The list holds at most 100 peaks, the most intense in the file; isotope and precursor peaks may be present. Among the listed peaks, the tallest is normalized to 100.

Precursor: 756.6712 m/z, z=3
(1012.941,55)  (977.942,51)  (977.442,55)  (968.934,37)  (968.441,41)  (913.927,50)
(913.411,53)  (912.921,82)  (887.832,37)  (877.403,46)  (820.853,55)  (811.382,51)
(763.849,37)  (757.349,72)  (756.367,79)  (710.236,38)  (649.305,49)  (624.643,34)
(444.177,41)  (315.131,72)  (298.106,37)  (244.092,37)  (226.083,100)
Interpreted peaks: 811.382 y_6, 649.305 y_10^2+, 763.849 y_12^2+, 820.853 y_13^2+, 877.403 y_14^2+, 912.921 y_15^2+, 977.442 y_16^2+, 1012.941 y_17^2+, 244.092 b_2, 315.131 b_3, 444.177 b_4, 968.441 y_16-H2O^2+, 226.083 b_2-H2O, 298.106 b_3-NH3, 977.942 y_16^2+ isotope
Rank 1: [Acetyl]-SNAEALNDNKNDEDEYKEK (very likely)
Precursor error: +4.0 ppm
Precursor neutral mass: 2266.992 Da

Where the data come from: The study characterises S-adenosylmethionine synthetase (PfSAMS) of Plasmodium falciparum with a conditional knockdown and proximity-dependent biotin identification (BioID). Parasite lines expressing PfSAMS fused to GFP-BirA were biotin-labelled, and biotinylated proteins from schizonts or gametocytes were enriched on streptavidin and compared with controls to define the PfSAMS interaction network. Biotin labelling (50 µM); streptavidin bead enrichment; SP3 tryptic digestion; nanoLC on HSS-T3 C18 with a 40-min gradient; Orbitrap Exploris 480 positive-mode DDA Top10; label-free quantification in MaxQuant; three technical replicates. Digestion was done with trypsin. The experiment used HCD for fragmentation.